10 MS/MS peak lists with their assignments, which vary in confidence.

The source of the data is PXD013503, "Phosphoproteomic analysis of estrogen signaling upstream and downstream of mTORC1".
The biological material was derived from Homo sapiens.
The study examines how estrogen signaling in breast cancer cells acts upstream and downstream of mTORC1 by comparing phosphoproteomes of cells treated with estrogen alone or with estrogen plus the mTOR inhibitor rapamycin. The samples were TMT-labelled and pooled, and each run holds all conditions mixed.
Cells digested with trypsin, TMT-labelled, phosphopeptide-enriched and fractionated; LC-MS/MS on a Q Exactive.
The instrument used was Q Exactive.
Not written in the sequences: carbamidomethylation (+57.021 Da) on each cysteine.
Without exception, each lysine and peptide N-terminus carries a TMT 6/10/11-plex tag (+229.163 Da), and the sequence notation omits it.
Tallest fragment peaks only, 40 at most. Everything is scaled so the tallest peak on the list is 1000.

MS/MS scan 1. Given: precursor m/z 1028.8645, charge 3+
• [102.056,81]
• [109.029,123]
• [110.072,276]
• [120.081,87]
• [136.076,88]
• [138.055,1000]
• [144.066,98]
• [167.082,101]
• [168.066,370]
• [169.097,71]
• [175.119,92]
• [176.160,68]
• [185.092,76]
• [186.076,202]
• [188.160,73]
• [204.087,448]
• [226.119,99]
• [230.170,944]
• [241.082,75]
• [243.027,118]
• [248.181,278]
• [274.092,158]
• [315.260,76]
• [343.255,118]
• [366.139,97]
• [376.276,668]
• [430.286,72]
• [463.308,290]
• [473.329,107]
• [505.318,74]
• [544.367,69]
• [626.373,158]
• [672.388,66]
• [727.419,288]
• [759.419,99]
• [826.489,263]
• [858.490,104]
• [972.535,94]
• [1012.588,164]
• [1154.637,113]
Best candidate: LSQNSVNLS(+79.97)PSSHANNLSVVTYSK
Probability correct: 75%
Alternatives: LSQNSVNLSPSS(+79.97)HANNLSVVTYSK [10%]; LSQNSVNLSPS(+79.97)SHANNLSVVTYSK [10%]
The doubt is over which residue is modified.
What each peak is (best match): 110.072 immonium H | 136.076 immonium Y | 230.170 cleaved tag | 315.260 a1 | 343.255 b1 | 376.276 y1 | 430.286 b2 | 463.308 y2 | 626.373 y3 | 672.388 b4 | 727.419 y4 | 759.419 b5 | 826.489 y5 | 858.490 b6 | 972.535 b7 | 1012.588 y7 | 1154.637 b9-H3PO4

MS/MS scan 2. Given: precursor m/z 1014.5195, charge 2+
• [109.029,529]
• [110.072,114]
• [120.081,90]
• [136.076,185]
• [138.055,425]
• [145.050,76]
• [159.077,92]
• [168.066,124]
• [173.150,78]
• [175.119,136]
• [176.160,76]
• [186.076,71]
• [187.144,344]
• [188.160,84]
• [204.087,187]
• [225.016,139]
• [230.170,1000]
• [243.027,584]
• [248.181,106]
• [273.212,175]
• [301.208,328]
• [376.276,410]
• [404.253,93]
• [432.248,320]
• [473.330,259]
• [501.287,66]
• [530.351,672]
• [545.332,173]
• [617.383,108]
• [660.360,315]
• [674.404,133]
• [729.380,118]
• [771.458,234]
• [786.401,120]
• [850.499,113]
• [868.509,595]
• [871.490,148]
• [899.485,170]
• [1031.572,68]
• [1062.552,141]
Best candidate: AMLDS(+79.97)GIYPPGSPGK
Probability correct: 99%
Alternatives: nothing close
Calculated mass: 2027.0205 Da
Mass error: +2.0 ppm
Backbone bonds with an ion: 11 of 14
What each peak is: 136.076 immonium Y | 230.170 cleaved tag | 273.212 a1 | 301.208 b1 | 376.276 y1 | 404.253 a2 | 432.248 b2 | 530.351 y3 | 545.332 b3 | 617.383 y4 | 660.360 b4 | 674.404 y5 | 729.380 b5-H3PO4 | 771.458 y6 | 786.401 b6-H3PO4 | 850.499 y7-H2O | 868.509 y7 | 899.485 b7-H3PO4 | 1031.572 y8 | 1062.552 b8-H3PO4

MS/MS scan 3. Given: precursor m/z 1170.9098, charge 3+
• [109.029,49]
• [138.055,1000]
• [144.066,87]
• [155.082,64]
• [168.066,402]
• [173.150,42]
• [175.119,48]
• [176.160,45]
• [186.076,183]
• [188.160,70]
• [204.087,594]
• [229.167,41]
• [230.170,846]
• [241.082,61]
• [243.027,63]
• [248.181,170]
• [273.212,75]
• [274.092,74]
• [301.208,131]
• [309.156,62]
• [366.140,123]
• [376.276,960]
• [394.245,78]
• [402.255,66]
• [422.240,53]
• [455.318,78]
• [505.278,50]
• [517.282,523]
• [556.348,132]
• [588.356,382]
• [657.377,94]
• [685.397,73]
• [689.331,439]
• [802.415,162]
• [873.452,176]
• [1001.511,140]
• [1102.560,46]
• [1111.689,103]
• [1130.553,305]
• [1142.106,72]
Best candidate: ATDGDLAQEPGPGLTFEDSGNPKS(+79.97)PDK
Probability correct: 99%
Alternatives: nothing close
Calculated mass: 3509.7172 Da
Mass error: -2.7 ppm
Backbone bonds with an ion: 10 of 26
What each peak is: 155.082 int PG | 230.170 cleaved tag | 273.212 a1 | 301.208 b1 | 309.156 int PGPG | 376.276 y1 | 402.255 b2 | 422.240 int PGPGL | 455.318 int PK | 517.282 b3 | 556.348 y6-H3PO4^2 | 588.356 y3 | 657.377 y4-H3PO4 | 685.397 y9-H3PO4^2 | 689.331 b5 | 802.415 b6 | 873.452 b7 | 1001.511 b8 | 1102.560 a9 | 1111.689 y6-H3PO4 | 1130.553 b9 | 1142.106 y18-H3PO4^2

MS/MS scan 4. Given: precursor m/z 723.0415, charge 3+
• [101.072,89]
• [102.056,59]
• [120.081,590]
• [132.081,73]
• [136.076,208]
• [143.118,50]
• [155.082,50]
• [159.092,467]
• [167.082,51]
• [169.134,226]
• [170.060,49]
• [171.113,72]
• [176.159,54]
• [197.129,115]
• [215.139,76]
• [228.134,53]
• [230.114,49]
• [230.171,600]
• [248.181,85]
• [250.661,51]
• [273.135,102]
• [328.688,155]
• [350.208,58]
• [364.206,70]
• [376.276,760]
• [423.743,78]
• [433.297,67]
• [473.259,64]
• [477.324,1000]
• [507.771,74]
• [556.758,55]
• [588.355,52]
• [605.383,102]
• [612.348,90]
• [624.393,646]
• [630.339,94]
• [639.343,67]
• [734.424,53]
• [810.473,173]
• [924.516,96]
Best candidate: NRSS(+79.97)AFGTLNWFTK
Probability correct: 70%
Alternatives: NRS(+79.97)SAFGTLNWFTK [25%]
The doubt is over which residue is modified.
What each peak is (best match): 120.081 immonium F | 159.092 immonium W | 197.129 int TL-H2O | 215.139 int TL | 228.134 int LN | 230.171 cleaved tag | 250.661 b2^2 | 328.688 b4-H3PO4^2 | 364.206 b5-H3PO4^2 | 376.276 y1 | 477.324 y2 | 556.758 b8-H2O^2 | 624.393 y3 | 630.339 b10-H3PO4^2 | 810.473 y4 | 924.516 y5

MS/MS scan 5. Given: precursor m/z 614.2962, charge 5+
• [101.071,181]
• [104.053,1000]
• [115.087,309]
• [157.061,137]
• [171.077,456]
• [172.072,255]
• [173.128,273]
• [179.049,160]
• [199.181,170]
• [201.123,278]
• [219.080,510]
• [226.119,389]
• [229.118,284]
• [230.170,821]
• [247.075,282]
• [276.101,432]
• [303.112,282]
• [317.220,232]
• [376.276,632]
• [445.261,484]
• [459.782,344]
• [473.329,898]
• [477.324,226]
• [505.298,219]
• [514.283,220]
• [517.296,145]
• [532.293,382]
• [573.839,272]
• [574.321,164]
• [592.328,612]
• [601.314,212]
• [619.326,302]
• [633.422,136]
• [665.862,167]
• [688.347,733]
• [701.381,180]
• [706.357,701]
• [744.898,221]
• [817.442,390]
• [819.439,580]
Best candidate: no reliable match

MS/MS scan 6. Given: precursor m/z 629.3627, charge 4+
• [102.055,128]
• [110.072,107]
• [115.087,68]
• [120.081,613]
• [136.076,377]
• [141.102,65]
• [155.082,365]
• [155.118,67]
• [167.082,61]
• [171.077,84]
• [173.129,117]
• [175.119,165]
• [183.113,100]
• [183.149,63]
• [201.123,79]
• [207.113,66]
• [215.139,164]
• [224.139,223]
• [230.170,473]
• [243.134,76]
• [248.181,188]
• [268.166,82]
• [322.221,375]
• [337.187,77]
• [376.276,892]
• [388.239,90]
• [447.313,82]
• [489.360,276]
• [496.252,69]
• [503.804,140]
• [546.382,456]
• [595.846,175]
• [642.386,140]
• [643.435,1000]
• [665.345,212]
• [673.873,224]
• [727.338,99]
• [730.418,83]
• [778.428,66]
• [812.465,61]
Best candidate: no peptide assigned

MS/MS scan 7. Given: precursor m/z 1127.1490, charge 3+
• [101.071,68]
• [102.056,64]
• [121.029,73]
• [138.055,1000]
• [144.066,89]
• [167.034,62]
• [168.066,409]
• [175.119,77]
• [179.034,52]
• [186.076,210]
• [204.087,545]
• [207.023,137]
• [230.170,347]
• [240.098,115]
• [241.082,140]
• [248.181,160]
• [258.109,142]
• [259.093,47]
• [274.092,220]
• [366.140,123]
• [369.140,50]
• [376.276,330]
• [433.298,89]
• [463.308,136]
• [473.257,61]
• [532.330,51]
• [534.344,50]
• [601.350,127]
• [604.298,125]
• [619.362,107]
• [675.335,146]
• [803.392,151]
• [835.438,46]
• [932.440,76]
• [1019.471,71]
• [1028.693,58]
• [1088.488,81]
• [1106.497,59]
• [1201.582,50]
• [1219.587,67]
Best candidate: unassigned

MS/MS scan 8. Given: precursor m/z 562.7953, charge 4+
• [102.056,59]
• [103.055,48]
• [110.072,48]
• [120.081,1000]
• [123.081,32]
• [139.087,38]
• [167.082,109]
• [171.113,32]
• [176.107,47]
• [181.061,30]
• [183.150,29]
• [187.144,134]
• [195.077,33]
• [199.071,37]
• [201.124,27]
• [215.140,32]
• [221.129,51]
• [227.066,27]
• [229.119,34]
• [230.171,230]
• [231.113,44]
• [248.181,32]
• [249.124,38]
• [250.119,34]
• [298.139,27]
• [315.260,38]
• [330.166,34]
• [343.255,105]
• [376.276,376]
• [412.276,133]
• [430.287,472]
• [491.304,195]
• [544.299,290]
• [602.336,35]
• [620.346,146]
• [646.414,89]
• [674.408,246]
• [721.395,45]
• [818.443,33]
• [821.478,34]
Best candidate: LSPFFTLDLS(+79.97)PTEDK
Probability correct: 85%
Alternatives: LSPFFT(+79.97)LDLSPTEDK [15%]
The doubt is over which residue is modified.
Calculated mass: 2247.1482 Da
Mass error: +1.7 ppm
Backbone bonds with an ion: 9 of 14
What each peak is (best match): 102.056 immonium E | 120.081 immonium F | 187.144 int TL-CO | 201.124 int LD-CO | 215.140 int TL | 221.129 int FT-CO | 229.119 int LD | 230.171 cleaved tag | 231.113 int FT-H2O | 249.124 int FT | 315.260 a1 | 330.166 int TLD | 343.255 b1 | 376.276 y1 | 412.276 b2-H2O | 430.287 b2 | 491.304 y2 | 602.336 y3-H2O | 620.346 y3 | 646.414 a4 | 674.408 b4 | 721.395 y4 | 818.443 y5 | 821.478 b5

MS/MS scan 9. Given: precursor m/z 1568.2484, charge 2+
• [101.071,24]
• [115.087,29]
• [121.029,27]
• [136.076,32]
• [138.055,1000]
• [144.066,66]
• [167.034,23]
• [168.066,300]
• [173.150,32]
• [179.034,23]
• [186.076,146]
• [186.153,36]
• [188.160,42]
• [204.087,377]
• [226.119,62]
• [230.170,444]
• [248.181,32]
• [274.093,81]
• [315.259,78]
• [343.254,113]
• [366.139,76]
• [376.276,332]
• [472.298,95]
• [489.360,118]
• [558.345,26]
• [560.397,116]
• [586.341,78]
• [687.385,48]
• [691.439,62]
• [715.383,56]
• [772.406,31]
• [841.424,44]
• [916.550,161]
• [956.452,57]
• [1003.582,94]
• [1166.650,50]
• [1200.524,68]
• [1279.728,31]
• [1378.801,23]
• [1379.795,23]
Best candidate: unknown

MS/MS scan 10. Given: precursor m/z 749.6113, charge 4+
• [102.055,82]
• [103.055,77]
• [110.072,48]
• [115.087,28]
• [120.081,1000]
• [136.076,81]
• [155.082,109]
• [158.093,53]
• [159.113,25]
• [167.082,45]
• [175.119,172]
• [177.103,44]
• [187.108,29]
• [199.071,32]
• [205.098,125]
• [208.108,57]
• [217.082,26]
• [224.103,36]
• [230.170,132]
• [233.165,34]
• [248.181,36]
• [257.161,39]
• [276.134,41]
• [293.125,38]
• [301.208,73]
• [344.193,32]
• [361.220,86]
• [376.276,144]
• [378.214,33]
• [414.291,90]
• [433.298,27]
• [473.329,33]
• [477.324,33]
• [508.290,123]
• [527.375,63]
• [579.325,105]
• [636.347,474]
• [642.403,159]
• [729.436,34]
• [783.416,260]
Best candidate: unassigned